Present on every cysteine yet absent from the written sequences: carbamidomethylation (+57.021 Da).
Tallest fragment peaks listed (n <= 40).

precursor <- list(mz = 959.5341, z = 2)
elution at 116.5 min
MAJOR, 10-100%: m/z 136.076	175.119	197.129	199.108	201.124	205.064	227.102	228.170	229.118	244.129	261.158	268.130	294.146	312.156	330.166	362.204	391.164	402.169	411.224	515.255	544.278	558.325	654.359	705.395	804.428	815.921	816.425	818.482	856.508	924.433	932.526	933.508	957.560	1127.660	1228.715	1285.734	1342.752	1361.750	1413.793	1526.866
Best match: EVTVKPFAIDIFPVTNK
Assignment confidence: very likely, 90%
Mods: none
Formula: C91H144N20O25
Theoretical neutral mass: 1917.0612 Da
Mass error: -3.9 ppm
Bonds covered: 9 of 16
Protein match: Inactive C-alpha-formylglycine-generating enzyme 2 (Sumf2, Q8BPG6)
Residues: 64-80
Order not fixed by the main ion series: E1-V2, V4-K5, P6-I9, P13-V14, N16-K17
Fragment annotation: int. PV = 197.129, a_2 = 201.124, int. VK = 228.170, b_2 = 229.118, y_2-NH3 = 244.129, y_2 = 261.158, b_3-H2O = 312.156, b_3 = 330.166, y_3 = 362.204, b_4-H2O = 411.224, int. PFAID = 544.278, y_5 = 558.325, y_6 = 705.395, y_7 = 818.482, y_8 = 933.508, b_12-H2O = 1342.752, y_12 = 1361.750

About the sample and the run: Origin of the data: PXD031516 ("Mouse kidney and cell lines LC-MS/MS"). Species of origin: Mus musculus. Sample conditions: genotype: wild type. The proteins had been digested by trypsin. The data were collected using HCD fragmentation.